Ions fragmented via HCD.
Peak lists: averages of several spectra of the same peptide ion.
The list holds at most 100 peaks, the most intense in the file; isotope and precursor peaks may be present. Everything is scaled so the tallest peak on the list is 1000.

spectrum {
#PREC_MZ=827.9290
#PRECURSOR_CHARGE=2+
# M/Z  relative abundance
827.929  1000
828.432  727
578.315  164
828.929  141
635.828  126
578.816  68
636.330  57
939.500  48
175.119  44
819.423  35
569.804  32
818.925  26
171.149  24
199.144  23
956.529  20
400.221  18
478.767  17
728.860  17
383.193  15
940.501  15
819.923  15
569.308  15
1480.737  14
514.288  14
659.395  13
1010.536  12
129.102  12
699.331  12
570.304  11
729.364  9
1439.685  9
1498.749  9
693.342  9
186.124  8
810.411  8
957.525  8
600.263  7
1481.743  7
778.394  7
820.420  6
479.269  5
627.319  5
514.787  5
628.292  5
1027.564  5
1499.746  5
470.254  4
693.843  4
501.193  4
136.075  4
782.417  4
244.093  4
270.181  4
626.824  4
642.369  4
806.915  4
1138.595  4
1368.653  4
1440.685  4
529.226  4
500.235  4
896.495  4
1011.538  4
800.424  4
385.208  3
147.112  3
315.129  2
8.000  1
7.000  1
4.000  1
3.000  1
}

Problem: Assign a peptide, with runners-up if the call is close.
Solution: VVADDQAPAEQSLRR (confidence 99%)

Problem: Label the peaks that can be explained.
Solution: 175.119: y1 +R, 659.395: y5, 956.529: y8 +PAE, 478.767: y8^2, 1027.564: y9 +A, 514.288: y9^2, 578.315: y10^2 +Q, 635.828: y11^2 +D, 693.342: y12^2 +D, 728.860: y13^2 +A, 778.394: y14^2 +V, 199.144: b2 +VV, 270.181: b3 +A, 385.208: b4 +D, 500.235: b5 +D, 628.292: b6 +Q, 699.331: b7 +A, 1480.737: b14, 642.369: y5-NH3, 939.500: y8-NH3, 470.254: y8-NH3^2, 1010.536: y9-NH3, 1138.595: y10-NH3, 569.308: y10-H2O^2, 569.804: y10-NH3^2, 626.824: y11-H2O^2, 627.319: y11-NH3^2, 1368.653: y12-NH3, 1439.685: y13-NH3, 171.149: a2, 818.925: prec-H2O^2, 819.423: prec-NH3^2, 827.929: prec^2, 244.093: internal-DQ, 315.129: internal-DQA, 479.269: y8^2 iso1, 514.787: y9^2 iso1, 570.304: y10-NH3^2 iso1, 578.816: y10^2 iso1, 636.330: y11^2 iso1, 693.843: y12^2 iso1, 729.364: y13^2 iso1, 819.923: prec-NH3^2 iso1, 820.420: prec-NH3^2 iso2, 828.432: prec^2 iso1, 828.929: prec^2 iso2, 940.501: y8-NH3 iso1, 957.525: y8 iso1, 1011.538: y9-NH3 iso1, 1440.685: y13-NH3 iso1, 1481.743: b14 iso1

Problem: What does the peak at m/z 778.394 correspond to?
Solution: That peak, m/z 778.394, is y14^2: the last 14 residues (VADDQAPAEQSLRR), charge 2+.